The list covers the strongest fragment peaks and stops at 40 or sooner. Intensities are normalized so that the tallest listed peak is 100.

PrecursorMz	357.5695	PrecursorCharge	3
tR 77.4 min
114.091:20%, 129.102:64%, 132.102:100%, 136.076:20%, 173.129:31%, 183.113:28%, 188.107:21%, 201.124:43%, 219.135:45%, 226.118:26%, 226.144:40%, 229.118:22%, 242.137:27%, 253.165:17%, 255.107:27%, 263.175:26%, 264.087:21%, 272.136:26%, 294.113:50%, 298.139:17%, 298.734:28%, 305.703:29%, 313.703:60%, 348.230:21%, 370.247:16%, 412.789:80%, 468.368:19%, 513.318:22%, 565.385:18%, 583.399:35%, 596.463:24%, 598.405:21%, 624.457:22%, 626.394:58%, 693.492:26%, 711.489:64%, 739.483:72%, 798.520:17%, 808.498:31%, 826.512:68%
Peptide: LDKIRLISL
ID confidence: fairly confident
Runners-up: none in contention
Error: +0.7 ppm; Precursor neutral mass: 1069.687 Da; Order taken from the database: L1-D2, K3-R5
What each peak is: y_1-H2O (114.09), y_1 (132.10), a_2 (201.12), y_2 (219.14), b_2 (229.12), b_5++ (313.70), b_6++ (370.25), y_7-H2O++ (412.79), internal-DKIR (513.32), y_5-H2O (583.40), a_5 (598.41), b_5 (626.39), a_6 (711.49), b_6 (739.48)

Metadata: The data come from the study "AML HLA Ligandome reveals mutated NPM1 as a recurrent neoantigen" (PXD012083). In terms of species, the sample is from Homo sapiens. Experimental condition: clinical group: acute myeloid leukemia; extract: HLA-bound peptides (immunoprecipitation). There was no protease digestion in this experiment. Method used for fragmentation: HCD.